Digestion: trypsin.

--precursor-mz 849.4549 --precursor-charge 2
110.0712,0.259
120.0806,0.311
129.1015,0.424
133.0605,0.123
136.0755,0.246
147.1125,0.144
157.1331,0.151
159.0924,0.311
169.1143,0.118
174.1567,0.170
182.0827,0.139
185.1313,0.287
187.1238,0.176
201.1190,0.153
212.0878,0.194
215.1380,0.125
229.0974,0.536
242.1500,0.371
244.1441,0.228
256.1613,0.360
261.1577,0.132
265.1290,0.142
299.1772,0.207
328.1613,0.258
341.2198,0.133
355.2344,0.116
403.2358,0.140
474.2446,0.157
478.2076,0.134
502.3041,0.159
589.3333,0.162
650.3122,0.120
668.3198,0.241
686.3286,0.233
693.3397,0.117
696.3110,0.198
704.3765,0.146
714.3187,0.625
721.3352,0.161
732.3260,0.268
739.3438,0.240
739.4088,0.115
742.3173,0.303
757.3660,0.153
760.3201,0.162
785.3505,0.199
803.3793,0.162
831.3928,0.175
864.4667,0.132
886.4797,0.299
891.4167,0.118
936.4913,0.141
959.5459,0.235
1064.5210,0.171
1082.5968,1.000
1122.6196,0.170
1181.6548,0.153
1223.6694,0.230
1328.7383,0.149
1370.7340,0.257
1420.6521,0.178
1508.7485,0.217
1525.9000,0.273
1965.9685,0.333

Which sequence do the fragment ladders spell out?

Neutral precursor mass: 1696.895 Da, from m/z 849.4549 at charge 2+.

For the y series, read from the C-terminus and start from water plus a proton (19.018):
y1 147.1125: +128.0947 = K
y2 261.1577: +114.0452 = N
y4 502.3041: +241.1464 = a gap that could be L/I + Q
y5 589.3333: +87.0292 = S
y? 959.5459: +370.2126 = a stretch of undetermined residues
y? 1122.6196: +163.0737 = Y
y? 1223.6694: +101.0498 = T
y? 1370.7340: +147.0646 = F
From the final y ion to the whole peptide (MH+): 327.17 = a stretch of undetermined residues

b fragments, read from the N-terminus, starting with one proton (1.007):
b2 229.0974: +228.0901 = a gap that could be M + P, or N + N
b3 328.1613: +99.0639 = V
b? 739.3438: +411.1825 = a stretch of undetermined residues

These steps get as far as [gap 228.0901]VFTY[gap 370.2126]S[gap 241.1464]NK, leaving the gaps open.

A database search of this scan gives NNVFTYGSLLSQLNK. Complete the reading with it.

228.0901: NN, 228.086 by calculation
370.2126: GSLL, 370.222 by calculation
241.1464: QL, 241.143 by calculation
Calculated mass 1696.878 Da; observed 1696.895 Da.

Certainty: fairly confident
Peak annotations: 147.1125 [y(1)], 261.1577 [y(2)], 502.3041 [y(4)], 589.3333 [y(5)], 959.5459 [y(9)], 1122.6196 [y(10)], 1223.6694 [y(11)], 1370.7340 [y(12)], 229.0974 [b(2)], 328.1613 [b(3)], 739.3438 [b(6)], 129.1015 [y(1)-H2O], 721.3352 [b(6)-H2O], 120.0806 [imm. F], 136.0755 [imm. Y]